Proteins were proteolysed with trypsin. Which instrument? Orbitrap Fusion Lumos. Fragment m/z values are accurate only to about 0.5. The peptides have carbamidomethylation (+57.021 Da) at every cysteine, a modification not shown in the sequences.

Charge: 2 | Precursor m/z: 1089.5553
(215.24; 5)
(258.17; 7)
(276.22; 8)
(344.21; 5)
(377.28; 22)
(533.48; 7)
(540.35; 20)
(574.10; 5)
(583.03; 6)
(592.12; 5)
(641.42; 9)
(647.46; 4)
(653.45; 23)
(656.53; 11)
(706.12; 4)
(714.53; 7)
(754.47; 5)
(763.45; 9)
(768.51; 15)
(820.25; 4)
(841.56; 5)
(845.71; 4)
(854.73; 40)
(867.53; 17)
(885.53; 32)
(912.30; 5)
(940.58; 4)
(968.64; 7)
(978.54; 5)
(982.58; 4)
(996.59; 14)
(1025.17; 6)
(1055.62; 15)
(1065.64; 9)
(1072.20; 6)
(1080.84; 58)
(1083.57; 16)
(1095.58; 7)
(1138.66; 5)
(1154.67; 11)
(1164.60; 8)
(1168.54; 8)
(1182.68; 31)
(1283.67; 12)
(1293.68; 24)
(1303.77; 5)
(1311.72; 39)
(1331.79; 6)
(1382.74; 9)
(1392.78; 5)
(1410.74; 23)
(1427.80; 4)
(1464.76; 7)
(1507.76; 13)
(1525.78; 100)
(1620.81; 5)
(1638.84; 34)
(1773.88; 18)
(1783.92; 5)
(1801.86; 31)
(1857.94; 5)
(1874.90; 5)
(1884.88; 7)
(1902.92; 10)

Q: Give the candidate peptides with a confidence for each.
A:
1. EILDSRGNPTVEVDLYTEK - fairly high

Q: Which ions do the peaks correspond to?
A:
a2: 215.24
y2-H2O: 258.17
y2: 276.22
y3: 377.28
y4 or b5-H2O: 540.35
y5: 653.45
b12(2+): 656.53
b13(2+): 706.12
b6: 714.53
b7-NH3: 754.47
b14(2+): 763.45
y6: 768.51
y15(2+): 854.73
y7 or b8-H2O: 867.53
b8: 885.53
y16(2+): 912.30
y17(2+): 968.64
y8-H2O: 978.54
b9: 982.58
y8: 996.59
y18(2+): 1025.17
a10: 1055.62
b10-H2O: 1065.64
precursor-H2O(2+): 1080.84
b10: 1083.57
y9: 1095.58
a11: 1154.67
b11-H2O: 1164.60
b11: 1182.68
a12: 1283.67
y11: 1293.68
b12: 1311.72
a13: 1382.74
b13-H2O: 1392.78
b13: 1410.74
y13: 1464.76
b14-H2O: 1507.76
b14: 1525.78
b15: 1638.84
a16: 1773.88
b16-H2O: 1783.92
b16: 1801.86
b17-H2O: 1884.88
b17: 1902.92